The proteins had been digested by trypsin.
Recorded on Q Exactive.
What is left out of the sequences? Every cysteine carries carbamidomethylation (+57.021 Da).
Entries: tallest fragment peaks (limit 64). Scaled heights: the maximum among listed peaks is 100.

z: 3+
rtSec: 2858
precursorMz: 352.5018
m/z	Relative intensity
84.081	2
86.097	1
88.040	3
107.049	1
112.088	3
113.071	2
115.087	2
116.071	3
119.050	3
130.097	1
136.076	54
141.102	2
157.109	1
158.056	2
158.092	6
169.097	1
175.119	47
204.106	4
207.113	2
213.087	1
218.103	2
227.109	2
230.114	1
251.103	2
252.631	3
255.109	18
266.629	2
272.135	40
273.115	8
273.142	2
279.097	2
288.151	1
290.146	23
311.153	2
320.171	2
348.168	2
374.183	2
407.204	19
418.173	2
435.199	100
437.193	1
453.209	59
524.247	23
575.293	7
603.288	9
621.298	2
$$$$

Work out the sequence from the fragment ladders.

Precursor (3+) at m/z 352.5018: neutral mass 1054.484 Da.

y ions read from the C-terminal end; the starting point is water plus a proton (19.018):
y1 175.119: +156.101 = R
y2 290.146: +115.027 = D
y3 453.209: +163.063 = Y
y4 524.247: +71.038 = A
y5 621.298: +97.051 = P
How far from the last y ion to MH+? 434.19 = a gap (residues unknown)

b series (read from the N-terminus; start 1.007, a proton):
b2 272.135: +271.128 = perhaps D + R (order unknown)
b3 435.199: +163.064 = Y
b5 603.288: +168.089 = perhaps A + P (order unknown)
Step from the final b ion to the whole peptide (MH+ - H2O): 434.19 = a gap (residues unknown)

Combined: [271.128]YPAYDR. These steps give only the mass of each gap.

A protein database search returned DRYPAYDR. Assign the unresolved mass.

271.128 Da is DR, whose residues add up to 271.128.
The peptide's calculated mass is 1054.483 Da.

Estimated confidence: high, 99%
Peak labels: b3 (435.20) | y3 (453.21) | immonium Y (136.08) | y1 (175.12) | b2 (272.14) | y2 (290.15) | y4 (524.25) | a3 (407.20) | b2-NH3 (255.11) | b5 (603.29) | a5 (575.29) | y1-NH3 (158.09) | a1 (88.04) | immonium R-NH3 (112.09) | internal YD (279.10) | y3^2 (227.11) | b3^2 (218.10) | y5^2 (311.15) | y5 (621.30) | b3-NH3 (418.17) | b4^2 (266.63) | internal YD-CO (251.10) | internal PA-CO (141.10) | internal RY (320.17) | internal PA (169.10) | y1-H2O (157.11)